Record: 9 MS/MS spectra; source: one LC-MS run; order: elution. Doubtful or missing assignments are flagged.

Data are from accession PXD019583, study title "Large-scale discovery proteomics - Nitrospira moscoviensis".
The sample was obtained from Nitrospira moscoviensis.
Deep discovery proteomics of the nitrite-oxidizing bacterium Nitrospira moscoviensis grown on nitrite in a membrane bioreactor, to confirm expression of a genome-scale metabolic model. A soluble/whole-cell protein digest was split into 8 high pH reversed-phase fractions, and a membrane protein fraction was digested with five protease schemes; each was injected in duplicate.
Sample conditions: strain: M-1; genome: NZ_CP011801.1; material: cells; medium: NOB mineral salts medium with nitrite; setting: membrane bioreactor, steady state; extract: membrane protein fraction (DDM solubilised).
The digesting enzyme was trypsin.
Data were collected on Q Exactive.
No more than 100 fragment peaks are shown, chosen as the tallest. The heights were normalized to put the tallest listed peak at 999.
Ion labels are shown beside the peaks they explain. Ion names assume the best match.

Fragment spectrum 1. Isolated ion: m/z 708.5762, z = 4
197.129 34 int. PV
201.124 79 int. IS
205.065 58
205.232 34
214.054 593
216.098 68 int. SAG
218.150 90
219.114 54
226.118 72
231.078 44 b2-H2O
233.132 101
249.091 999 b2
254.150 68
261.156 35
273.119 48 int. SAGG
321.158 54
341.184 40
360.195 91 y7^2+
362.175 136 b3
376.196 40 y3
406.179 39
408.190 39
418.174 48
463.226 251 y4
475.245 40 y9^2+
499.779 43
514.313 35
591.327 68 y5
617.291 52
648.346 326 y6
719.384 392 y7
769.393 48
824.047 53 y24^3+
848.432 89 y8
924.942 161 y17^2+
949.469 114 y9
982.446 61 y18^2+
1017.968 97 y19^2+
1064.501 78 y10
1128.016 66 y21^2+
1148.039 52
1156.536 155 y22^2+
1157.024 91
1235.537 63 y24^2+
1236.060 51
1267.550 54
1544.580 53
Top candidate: TM(ox)ISAGGYADTRPVESN(deam)DTEAGKSSNR
Estimated confidence: 0.90
Close rivals: none found
Formula: C113H183N35O48S
Neutral mass: 2830.276 Da
Stretches of unproven order: T1-M2, S4-A5, G7-Y8, T11-N17, S25-R27

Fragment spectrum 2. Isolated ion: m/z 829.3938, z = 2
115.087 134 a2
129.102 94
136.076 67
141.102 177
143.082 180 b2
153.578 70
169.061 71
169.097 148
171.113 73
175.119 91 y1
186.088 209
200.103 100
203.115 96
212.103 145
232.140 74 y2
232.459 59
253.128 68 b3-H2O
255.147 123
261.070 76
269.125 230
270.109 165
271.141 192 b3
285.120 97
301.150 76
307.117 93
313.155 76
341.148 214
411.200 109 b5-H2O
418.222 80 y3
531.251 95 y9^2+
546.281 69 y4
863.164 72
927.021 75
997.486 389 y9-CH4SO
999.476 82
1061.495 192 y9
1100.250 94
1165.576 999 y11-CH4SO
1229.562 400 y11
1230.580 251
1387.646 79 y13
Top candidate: AAQGTPAPAEM(ox)AQWGR
Estimated confidence: 0.99
Close rivals: none found
Formula: C70H108N22O23S
Neutral mass: 1656.773 Da
Specificity: one end was not made by the enzyme
Stretches of unproven order: G4-T5, P6-A7, P8-A12

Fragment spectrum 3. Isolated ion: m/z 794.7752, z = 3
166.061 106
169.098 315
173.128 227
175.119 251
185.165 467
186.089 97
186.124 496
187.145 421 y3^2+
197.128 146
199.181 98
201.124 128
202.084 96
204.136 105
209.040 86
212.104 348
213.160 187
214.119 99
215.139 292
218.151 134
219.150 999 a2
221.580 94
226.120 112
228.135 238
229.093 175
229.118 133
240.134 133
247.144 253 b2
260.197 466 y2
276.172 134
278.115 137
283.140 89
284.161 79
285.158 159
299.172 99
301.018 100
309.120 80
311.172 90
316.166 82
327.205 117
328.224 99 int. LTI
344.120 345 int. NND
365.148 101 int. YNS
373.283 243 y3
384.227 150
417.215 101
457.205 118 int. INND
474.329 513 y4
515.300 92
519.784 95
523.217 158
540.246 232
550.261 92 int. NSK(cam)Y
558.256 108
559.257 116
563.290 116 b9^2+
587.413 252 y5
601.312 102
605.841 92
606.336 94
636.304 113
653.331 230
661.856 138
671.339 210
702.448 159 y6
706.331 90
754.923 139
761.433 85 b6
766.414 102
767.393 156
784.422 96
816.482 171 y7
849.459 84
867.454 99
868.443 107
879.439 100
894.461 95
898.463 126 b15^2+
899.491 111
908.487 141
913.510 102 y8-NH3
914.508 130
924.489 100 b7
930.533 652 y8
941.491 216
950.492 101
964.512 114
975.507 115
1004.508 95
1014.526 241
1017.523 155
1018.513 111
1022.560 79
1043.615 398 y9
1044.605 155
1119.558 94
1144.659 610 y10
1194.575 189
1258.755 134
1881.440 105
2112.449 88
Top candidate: VFKNSK(cam)YNSLTINNDITLLK
Estimated confidence: 0.35
Close rivals: VFK(cam)NSKYNSLTINNDITLLK (0.35)
The doubt is over which residue is modified.
Neutral mass: 2381.304 Da

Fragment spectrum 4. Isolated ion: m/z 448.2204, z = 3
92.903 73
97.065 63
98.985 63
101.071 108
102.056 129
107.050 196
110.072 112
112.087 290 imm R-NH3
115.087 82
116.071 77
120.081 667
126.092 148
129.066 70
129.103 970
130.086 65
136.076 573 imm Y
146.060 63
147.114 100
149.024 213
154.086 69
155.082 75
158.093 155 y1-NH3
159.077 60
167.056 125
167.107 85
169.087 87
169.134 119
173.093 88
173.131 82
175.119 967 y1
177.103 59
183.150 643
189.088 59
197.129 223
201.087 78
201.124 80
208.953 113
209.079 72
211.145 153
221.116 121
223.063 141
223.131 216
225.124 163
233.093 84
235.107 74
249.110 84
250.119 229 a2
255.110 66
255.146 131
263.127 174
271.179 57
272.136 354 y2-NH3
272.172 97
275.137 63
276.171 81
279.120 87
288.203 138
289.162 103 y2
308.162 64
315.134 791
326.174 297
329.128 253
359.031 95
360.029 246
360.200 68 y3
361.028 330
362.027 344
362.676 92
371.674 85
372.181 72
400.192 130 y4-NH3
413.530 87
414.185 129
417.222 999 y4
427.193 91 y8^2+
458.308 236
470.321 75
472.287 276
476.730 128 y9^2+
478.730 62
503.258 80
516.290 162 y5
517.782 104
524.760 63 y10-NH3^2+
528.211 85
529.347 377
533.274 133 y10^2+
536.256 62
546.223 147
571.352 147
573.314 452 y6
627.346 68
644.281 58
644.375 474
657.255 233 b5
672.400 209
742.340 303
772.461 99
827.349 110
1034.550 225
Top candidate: NYLVELGVGANR plus a calcium ion in place of two protons (+37.947 Da), site not determined
Estimated confidence: 0.90
Close rivals: none found
Neutral mass: 1341.639 Da

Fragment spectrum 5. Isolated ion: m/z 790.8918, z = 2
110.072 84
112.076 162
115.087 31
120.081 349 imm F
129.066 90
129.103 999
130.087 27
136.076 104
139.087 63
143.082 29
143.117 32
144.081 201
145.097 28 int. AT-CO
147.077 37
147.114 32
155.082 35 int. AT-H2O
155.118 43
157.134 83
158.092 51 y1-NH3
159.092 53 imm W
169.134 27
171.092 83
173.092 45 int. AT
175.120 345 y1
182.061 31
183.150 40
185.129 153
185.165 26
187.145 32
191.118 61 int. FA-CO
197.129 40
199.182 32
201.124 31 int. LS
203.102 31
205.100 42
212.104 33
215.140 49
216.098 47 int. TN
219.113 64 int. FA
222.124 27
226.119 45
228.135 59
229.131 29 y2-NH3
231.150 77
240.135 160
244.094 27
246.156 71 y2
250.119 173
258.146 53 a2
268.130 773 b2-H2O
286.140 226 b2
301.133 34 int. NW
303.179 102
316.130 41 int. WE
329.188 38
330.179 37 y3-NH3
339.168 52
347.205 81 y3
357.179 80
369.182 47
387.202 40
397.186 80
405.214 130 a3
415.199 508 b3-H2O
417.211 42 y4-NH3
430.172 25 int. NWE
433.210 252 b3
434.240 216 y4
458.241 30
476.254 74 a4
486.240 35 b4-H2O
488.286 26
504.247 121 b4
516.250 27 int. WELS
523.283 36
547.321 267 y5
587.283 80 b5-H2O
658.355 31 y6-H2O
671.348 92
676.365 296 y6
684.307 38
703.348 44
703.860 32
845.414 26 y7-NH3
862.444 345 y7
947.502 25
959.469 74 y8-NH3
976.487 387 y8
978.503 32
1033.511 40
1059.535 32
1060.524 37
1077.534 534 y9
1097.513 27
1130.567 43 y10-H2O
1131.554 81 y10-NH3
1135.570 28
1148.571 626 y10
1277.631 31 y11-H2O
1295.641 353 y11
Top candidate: EK(fo)FATNWELSTAR
Estimated confidence: 0.55
Close rivals: (fo)-EKFATNWELSTAR (0.35)
The doubt is over which residue is modified.
Neutral mass: 1579.769 Da

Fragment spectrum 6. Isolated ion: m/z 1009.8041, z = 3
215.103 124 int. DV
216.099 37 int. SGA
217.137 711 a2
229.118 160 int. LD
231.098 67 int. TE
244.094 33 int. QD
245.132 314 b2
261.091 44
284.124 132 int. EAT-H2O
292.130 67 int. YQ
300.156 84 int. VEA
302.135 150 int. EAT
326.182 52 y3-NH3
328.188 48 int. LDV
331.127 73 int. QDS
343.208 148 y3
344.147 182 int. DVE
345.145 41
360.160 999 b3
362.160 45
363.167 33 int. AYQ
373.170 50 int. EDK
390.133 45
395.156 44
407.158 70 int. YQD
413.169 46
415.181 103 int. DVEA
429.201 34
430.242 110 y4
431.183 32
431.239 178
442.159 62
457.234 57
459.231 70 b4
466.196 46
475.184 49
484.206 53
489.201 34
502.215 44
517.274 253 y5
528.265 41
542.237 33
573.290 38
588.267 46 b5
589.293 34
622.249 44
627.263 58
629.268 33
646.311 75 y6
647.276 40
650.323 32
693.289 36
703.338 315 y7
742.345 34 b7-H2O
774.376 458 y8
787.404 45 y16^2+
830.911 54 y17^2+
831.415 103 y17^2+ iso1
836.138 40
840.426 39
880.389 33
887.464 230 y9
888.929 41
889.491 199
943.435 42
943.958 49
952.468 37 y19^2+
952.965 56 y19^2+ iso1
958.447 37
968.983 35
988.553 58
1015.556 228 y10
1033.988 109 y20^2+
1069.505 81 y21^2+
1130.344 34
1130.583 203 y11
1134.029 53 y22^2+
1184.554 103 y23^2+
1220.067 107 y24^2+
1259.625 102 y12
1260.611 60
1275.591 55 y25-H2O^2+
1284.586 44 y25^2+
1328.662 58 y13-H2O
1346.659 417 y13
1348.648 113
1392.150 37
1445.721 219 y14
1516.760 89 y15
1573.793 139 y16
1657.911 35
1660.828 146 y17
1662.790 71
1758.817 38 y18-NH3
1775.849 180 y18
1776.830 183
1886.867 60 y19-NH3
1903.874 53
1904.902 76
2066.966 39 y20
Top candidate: MLDVEATEAYQDSGAVSEDKLAGESSPAR isolated at M+1
Estimated confidence: 0.99
Close rivals: none found
Formula: C125H200N34O51S
Neutral mass: 3026.390 Da (M+1 peak)
Stretches of unproven order: M1-L2, P27-R29

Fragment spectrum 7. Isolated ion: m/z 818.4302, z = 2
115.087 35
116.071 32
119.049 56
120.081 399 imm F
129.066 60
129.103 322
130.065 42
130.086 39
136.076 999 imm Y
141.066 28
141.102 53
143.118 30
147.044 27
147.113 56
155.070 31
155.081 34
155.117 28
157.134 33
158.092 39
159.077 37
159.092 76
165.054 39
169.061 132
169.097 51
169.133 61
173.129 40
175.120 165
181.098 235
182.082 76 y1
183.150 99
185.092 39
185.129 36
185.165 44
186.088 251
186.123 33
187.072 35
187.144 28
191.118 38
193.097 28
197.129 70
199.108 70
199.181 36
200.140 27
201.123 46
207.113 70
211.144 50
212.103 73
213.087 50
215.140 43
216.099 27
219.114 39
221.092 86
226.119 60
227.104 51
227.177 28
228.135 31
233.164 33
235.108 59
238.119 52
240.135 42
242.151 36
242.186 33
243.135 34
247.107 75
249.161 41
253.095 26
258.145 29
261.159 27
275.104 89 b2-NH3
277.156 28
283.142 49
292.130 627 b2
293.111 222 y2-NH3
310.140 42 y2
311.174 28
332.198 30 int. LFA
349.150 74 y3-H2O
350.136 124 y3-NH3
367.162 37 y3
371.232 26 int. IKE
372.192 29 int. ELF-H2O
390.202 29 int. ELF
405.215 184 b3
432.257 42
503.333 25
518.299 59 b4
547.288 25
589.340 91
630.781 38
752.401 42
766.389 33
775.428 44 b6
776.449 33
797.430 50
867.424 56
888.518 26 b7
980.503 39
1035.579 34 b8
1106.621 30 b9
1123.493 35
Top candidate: YQIIKELFAYGQY
Estimated confidence: 0.99
Close rivals: none found
Formula: C80H114N16O21
Neutral mass: 1634.846 Da
Specificity: one end was not made by the enzyme
Stretches of unproven order: Y1-Q2, K5-E6

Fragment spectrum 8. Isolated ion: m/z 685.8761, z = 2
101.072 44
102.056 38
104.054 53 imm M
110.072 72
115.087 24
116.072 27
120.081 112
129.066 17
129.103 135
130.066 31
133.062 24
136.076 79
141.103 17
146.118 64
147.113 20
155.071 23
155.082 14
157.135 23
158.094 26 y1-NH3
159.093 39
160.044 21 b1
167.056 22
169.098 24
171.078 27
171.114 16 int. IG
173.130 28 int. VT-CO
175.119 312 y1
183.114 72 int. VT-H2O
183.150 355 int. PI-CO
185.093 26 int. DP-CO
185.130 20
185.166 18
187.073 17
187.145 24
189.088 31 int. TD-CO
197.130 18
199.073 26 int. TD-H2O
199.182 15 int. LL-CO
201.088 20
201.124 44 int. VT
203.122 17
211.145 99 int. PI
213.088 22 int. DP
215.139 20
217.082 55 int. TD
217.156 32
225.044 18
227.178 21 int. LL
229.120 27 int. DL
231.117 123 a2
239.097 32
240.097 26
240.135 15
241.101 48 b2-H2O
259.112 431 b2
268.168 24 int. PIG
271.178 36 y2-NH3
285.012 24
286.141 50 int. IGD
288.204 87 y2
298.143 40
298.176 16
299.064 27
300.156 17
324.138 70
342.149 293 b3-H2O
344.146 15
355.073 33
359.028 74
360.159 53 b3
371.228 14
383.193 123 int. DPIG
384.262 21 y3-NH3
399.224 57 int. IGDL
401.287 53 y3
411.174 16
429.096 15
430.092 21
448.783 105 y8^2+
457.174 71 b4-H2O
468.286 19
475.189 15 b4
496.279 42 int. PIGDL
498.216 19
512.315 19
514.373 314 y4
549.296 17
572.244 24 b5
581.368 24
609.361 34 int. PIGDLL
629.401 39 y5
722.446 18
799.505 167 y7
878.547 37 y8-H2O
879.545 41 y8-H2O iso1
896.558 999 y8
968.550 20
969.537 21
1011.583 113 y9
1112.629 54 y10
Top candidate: (fo)-MVTDPIGDLLIR
Estimated confidence: 0.85
Close rivals: none found
Formula: C60H103N15O19S
Neutral mass: 1369.738 Da
Stretches of unproven order: I6-G7

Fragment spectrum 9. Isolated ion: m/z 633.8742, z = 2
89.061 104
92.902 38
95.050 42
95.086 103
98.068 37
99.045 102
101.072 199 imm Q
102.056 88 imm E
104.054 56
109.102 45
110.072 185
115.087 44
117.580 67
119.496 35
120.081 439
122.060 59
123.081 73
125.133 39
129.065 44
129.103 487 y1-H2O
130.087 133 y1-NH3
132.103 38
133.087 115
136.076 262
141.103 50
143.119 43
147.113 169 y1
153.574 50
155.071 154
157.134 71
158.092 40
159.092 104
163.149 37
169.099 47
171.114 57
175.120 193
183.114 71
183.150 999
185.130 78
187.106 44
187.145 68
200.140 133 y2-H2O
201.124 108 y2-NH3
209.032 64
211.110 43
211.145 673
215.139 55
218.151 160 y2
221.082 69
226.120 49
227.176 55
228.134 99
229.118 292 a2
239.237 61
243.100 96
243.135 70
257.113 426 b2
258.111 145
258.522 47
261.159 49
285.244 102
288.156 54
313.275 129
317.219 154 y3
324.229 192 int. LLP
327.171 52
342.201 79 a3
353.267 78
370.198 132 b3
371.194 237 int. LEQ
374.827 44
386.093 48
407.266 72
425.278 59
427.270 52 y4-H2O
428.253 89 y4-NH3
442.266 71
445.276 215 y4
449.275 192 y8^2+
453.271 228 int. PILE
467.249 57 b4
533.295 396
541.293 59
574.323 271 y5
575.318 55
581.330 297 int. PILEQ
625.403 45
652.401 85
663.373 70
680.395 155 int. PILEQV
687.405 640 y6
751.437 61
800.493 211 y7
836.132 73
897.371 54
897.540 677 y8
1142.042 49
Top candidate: (fo)-DLLPILEQVAK
Estimated confidence: 0.85
Close rivals: none found
Formula: C58H99N13O18
Neutral mass: 1265.734 Da
Stretches of unproven order: D1-L2